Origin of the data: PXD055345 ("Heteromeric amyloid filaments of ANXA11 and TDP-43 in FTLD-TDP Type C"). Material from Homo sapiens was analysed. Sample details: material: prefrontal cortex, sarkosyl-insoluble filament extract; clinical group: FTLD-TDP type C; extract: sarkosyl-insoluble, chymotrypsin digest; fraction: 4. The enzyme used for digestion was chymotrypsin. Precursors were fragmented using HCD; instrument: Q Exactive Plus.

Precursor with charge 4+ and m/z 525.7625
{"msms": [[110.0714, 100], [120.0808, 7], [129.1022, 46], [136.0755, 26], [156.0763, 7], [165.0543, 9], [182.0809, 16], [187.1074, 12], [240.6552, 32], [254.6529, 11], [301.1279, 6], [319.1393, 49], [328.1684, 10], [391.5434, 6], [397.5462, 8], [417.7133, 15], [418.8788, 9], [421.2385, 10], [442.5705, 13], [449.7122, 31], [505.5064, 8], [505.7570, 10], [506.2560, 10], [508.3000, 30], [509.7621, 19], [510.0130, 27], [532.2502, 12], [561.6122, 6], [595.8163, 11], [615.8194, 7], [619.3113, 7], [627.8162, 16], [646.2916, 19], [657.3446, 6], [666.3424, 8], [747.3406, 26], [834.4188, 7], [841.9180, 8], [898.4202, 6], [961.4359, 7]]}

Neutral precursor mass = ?
2099.021 Da [(m/z − 1.00728) × 4].

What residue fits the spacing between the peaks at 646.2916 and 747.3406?
The peaks are 101.0490 apart, matching threonine (T) with residue mass 101.0477.

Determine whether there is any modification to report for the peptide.
Yes, this peptide has oxidation on M5.

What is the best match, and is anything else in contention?
IRTHM[+15.9949]QDLKDVTNNVHY
Conf.: 99%

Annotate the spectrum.
110.0714 -> H immonium | 136.0755 -> Y immonium | 182.0809 -> y1 | 254.6529 -> b4²⁺ | 301.1279 -> y2-H2O | 319.1393 -> y2 | 328.1684 -> b5²⁺ | 418.8788 -> b10³⁺ | 449.7122 -> b7²⁺ | 506.2560 -> b8²⁺ | 508.3000 -> b4 | 509.7621 -> precursor-CH4SO⁴⁺ | 510.0130 -> precursor-CH4SO⁴⁺ isotope | 532.2502 -> y4 | 561.6122 -> b14³⁺ | 627.8162 -> b10²⁺ | 646.2916 -> y5 | 747.3406 -> y6 | 834.4188 -> b7-CH4SO | 841.9180 -> b14²⁺ | 898.4202 -> b7 | 961.4359 -> y8

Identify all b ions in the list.
b4, b5, b7, b8, b10 and b14.